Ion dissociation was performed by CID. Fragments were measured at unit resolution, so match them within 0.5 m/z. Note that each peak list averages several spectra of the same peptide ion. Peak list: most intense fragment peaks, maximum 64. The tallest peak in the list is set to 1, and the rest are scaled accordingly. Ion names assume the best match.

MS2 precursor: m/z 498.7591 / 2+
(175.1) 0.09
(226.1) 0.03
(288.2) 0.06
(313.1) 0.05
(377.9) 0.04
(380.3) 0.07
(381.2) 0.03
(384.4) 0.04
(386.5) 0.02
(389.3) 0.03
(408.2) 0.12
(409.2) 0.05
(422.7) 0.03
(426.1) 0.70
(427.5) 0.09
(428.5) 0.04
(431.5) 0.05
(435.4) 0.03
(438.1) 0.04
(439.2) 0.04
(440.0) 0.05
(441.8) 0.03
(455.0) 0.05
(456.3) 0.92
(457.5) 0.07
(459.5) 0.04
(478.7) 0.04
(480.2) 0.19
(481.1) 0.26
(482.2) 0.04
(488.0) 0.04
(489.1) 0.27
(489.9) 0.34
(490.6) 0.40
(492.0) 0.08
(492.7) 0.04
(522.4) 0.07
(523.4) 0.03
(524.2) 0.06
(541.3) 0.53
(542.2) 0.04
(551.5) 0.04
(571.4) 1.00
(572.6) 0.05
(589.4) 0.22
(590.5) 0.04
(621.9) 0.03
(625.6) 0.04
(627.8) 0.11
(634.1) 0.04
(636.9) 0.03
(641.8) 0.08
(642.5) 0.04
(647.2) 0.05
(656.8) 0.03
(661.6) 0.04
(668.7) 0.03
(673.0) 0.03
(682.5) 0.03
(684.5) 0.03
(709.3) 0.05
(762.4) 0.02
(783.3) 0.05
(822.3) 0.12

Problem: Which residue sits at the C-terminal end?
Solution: It is arginine (R).

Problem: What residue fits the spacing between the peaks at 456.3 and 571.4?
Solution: Subtraction gives 115.1, which matches the residue mass of aspartate (D) (115.0).

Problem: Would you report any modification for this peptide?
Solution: Yes; cyclisation to pyroglutamate on Q1.

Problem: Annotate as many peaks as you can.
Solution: 175.1 y1; 288.2 y2; 456.3 y4; 571.4 y5; 226.1 b2; 313.1 b3; 426.1 b4; 541.3 b5; 709.3 b7; 822.3 b8; 439.2 y4-NH3; 408.2 b4-H2O; 524.2 b5-NH3; 489.9 parent-H2O^2+; 490.6 parent-NH3^2+; 542.2 b5 isotope

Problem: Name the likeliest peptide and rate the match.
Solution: Q[-17.0265]NSIDPALR, high

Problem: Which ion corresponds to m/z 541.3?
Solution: Peak at m/z 541.3, assigned b5: the first 5 residues (QNSID), charge 1+.

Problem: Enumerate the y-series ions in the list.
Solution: y1, y2, y4 and y5.